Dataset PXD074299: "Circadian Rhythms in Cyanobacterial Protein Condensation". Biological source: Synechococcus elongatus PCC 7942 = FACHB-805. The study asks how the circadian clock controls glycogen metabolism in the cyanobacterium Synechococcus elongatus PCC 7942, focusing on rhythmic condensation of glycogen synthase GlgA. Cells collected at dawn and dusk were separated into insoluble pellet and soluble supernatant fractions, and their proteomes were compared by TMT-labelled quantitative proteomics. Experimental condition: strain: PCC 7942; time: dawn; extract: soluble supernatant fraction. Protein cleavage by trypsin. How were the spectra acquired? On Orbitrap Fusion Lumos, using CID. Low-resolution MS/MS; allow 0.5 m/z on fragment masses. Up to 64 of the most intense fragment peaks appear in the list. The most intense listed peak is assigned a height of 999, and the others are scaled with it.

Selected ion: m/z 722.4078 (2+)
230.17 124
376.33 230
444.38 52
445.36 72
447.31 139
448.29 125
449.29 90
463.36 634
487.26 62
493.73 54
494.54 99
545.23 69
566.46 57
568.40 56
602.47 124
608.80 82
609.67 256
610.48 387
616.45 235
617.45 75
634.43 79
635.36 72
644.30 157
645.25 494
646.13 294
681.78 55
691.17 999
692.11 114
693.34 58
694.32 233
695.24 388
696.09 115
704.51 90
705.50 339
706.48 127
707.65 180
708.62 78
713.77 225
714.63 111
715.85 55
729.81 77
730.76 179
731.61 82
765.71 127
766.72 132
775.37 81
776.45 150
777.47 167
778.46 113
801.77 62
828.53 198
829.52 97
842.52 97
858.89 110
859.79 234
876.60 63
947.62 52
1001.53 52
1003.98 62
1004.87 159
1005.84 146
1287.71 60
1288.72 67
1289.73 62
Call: (+229.16)-SGLEPELGGSLR
Certainty: 90%
Close rivals: nothing close
Mods: a TMT 6/10/11-plex tag on the N-terminus; Elemental formula: C59[13C]4H107N16[15N]O21; Mass error: +5.4 ppm; Matched intensity: 11%; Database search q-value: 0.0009; Protein: Ferredoxin (Synpcc7942_1749, Q31ME0); Protein positions: 7-18; Organism: Synechococcus elongatus; Observed mass: 1442.801 Da
Fragment ions:
m/z 602.47: y6
m/z 828.53: y8
m/z 487.26: b3
m/z 616.45: b4
m/z 842.52: b6
m/z 713.77: precursor-18^2
m/z 617.45: b4 iso1
m/z 829.52: y8 iso1